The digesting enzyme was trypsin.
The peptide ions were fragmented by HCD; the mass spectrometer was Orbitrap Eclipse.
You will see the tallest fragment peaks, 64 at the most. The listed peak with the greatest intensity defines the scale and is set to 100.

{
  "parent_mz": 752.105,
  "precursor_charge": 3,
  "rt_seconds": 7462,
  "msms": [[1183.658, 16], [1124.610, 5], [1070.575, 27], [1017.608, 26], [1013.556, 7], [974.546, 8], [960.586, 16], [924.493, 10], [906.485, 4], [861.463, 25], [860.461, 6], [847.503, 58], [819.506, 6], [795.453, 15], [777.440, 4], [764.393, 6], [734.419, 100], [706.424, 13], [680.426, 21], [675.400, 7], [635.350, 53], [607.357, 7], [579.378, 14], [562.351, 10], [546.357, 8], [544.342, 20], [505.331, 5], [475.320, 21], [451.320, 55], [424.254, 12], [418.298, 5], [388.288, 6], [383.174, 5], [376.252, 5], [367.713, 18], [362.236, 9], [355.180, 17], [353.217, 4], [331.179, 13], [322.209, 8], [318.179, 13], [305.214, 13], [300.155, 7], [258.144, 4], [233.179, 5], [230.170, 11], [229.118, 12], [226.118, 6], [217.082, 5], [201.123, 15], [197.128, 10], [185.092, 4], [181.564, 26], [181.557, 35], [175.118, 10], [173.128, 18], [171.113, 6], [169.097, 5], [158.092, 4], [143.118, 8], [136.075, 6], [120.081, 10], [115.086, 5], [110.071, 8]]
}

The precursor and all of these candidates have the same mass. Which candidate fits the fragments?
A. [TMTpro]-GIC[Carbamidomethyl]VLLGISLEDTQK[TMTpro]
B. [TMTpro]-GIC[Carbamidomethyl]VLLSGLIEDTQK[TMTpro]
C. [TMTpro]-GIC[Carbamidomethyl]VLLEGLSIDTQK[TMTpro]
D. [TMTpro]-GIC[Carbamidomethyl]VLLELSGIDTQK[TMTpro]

A ([TMTpro]-GIC[Carbamidomethyl]VLLGISLEDTQK[TMTpro]). Looking at matched b and y ions, we get 13 for A, 11 for B, 10 for C and 10 for D.

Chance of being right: 0.99
Labelled peaks: internal-LG-CO = 143.12, internal-LG = 171.11, internal-IS-CO = 173.13, internal-IS = 201.12, internal-DT = 217.08, internal-GIS = 258.14, cleaved tag = 305.21, b1 = 362.24, y1 = 451.32, b2 = 475.32, y2-NH3 = 562.35, y2 = 579.38, a3 = 607.36, b3 = 635.35, y3 = 680.43, a4 = 706.42, b4 = 734.42, y4-H2O = 777.44, y4 = 795.45, a5 = 819.51, b5 = 847.50, y5-H2O = 906.49, y5 = 924.49, b6 = 960.59, b7 = 1017.61, y7 = 1124.61